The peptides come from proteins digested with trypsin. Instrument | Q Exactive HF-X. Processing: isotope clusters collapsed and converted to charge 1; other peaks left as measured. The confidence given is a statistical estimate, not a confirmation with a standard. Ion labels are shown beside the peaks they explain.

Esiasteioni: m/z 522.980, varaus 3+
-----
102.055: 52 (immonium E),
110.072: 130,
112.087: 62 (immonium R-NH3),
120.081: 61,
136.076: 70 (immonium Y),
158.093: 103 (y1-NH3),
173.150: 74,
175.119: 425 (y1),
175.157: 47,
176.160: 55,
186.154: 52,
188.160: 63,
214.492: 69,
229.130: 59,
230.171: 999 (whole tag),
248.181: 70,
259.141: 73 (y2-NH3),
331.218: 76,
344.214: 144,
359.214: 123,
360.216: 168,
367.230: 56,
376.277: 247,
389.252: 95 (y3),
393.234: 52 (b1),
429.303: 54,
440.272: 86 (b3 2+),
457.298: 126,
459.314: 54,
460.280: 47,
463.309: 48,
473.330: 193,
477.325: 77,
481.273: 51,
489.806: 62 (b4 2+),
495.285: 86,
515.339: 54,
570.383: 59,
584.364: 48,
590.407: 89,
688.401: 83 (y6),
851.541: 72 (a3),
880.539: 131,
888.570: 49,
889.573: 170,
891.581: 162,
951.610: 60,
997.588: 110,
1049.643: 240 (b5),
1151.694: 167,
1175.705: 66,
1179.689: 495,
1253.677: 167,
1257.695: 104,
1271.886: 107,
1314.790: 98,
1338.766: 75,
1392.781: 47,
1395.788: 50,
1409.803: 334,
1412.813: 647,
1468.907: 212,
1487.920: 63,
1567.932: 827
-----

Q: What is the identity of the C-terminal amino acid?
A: That is arginine (R).

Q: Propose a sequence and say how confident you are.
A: [TMT6plex]-YK[TMT6plex]EVAELTR
Certainty: 99%

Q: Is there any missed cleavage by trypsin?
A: 1 altogether: after K2.